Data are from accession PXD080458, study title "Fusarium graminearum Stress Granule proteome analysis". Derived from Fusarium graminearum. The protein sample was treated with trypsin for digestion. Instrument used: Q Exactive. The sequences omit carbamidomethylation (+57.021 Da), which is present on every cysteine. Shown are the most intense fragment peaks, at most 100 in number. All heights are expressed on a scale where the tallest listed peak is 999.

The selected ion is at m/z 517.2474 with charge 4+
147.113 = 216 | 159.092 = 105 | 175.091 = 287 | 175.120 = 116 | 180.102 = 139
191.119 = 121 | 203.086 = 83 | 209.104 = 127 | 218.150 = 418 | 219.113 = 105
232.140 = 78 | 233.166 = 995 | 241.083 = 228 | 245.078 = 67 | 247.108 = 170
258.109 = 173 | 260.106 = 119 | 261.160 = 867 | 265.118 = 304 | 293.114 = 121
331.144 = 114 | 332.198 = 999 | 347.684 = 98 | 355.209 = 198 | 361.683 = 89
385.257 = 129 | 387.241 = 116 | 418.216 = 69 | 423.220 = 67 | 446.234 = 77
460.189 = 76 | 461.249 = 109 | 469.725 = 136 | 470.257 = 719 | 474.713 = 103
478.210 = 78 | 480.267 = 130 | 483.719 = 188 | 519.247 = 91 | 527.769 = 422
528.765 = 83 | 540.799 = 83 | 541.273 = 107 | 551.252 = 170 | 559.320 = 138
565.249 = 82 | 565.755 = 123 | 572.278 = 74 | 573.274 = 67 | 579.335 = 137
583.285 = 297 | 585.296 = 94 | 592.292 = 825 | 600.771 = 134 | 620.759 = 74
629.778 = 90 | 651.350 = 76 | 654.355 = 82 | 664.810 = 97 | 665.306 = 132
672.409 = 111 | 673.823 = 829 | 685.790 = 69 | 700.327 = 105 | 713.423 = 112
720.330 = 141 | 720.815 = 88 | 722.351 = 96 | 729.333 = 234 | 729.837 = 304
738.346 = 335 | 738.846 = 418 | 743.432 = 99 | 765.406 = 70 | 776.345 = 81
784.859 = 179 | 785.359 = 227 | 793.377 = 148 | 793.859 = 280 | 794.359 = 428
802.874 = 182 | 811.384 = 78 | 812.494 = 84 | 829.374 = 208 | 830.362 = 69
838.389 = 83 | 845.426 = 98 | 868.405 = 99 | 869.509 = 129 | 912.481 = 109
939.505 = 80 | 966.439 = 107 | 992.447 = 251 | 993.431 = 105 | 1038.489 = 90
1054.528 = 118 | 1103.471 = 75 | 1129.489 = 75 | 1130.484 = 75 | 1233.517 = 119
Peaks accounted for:
y(1) +K	147.113
y(2) +A	218.150
y(3) +H	355.209
y(5) +GE	541.273
y(6) +L	654.355
y(8) +ER	939.505
y(8) 2+	470.257
y(9) +D	1054.528
y(9) 2+	527.769
y(10) 2+ +E	592.292
y(11) 2+ +Y	673.823
y(12) 2+ +E	738.346
b(2) +LF	261.160
b(3) +A	332.198
y(8)-H2O 2+	461.249
y(10)-H2O 2+	583.285
y(11)-H2O 2+	664.810
y(11)-NH3 2+	665.306
y(12)-H2O 2+	729.333
y(12)-NH3 2+	729.837
y(13)-H2O 2+	793.377
y(13)-NH3 2+	793.859
a(2)	233.166
int. AM-CO	175.091
int. FA-CO	191.119
int. AM	203.086
int. HA	209.104
int. FA	219.113
int. ED	245.078
int. QE	258.109
int. MQ	260.106
int. EY-CO	265.118
int. EY	293.114
int. AMQ	331.144
int. AMQE	460.189
int. FAMQ	478.210
y(12) 2+ 13C	738.846
y(13)-NH3 2+ 13C	794.359
Rank 1: LFAMQEYEDERLGEHAK
Confidence in the match: almost certain
Next best: -
Modifications: none; Elemental formula: C90H136N24O30S; Monoisotopic mass: 2064.9575 Da; Matched intensity: 62%; Bonds covered: 12 of 16; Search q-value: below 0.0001; Species: Gibberella zeae; Observed mass: 2064.960 Da; Residues the ladder does not order: L1-F2, M4-Q5, E10-R11, G13-E14